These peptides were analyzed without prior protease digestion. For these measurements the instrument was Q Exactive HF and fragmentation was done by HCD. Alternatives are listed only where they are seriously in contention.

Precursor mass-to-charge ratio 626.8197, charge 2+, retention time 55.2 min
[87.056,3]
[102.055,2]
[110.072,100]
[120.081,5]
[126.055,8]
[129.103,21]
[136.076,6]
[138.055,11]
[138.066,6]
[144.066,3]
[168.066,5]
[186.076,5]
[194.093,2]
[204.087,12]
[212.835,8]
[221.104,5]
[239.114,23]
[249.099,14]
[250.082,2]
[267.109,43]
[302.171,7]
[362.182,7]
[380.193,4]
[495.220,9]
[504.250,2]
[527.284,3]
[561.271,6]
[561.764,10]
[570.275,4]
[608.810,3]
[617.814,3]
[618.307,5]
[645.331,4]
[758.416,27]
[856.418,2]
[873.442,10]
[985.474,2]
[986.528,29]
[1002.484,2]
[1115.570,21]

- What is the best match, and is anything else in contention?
  1) HELDLRENNL, very strong, 99%

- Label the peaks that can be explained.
  imm(N) at 87.06, imm(E) at 102.06, imm(H) at 110.07, a2 at 239.11, b2-18 at 249.10, b2 at 267.11, b3-18 at 362.18, b3 at 380.19, b4 at 495.22, b8^2+ at 504.25, b9^2+ at 561.27, prec-18^2+ at 617.81, prec-17^2+ at 618.31, y5 at 645.33, y6 at 758.42, y7-17 at 856.42, y7 at 873.44, y8 at 986.53, y9 at 1115.57

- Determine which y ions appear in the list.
  y5, y6, y7, y8 and y9.

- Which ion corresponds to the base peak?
  m/z 110.072: imm(H), the immonium ion of histidine.